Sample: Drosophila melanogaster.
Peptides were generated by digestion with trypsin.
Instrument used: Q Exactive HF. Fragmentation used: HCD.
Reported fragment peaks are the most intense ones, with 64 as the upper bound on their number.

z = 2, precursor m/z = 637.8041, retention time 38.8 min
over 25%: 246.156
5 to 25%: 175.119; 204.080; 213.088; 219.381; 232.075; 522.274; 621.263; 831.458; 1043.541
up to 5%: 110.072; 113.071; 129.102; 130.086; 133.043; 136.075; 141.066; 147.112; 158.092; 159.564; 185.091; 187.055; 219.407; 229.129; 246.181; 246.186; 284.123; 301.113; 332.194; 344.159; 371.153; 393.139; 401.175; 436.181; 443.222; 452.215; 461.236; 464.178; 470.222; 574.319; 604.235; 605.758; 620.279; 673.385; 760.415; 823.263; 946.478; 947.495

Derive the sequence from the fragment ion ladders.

With a charge of 2+, the precursor at m/z 637.8041 amounts to 1273.594 Da as a neutral molecule.

y ladder as read from the C-terminus, with water plus a proton (19.018) as the base:
y1 147.112: +128.094 = K
y3 332.194: +185.082 = a mass that would fit A + N, or G + Q
y4 461.236: +129.042 = E
y5 574.319: +113.083 = L/I
y6 673.385: +99.066 = V
y7 760.415: +87.030 = S
y8 831.458: +71.043 = A
y9 946.478: +115.020 = D
y10 1043.541: +97.063 = P
End of the y ladder to MH+: 231.06 = a mass that would fit A + C(+57.02)

Reading, N- to C-terminus: (231.06 Da)PDASVLE(185.082 Da)K (unresolved stretches are given as masses). L is written for L/I.

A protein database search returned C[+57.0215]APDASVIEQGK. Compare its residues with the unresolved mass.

- C[+57.0215]A: calculated 231.068, observed 231.06
- QG: calculated 185.080, observed 185.082
Calculated mass 1273.597 Da; observed 1273.594 Da.

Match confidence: 99%
Ions assigned: 147.112 y1 | 332.194 y3 | 461.236 y4 | 574.319 y5 | 673.385 y6 | 760.415 y7 | 831.458 y8 | 946.478 y9 | 1043.541 y10 | 522.274 y10++ | 232.075 b2 | 129.102 y1-H2O | 130.086 y1-NH3 | 443.222 y4-H2O | 133.043 a1 | 204.080 a2 | 284.123 APD internal | 371.153 PDAS internal | 470.222 PDASV internal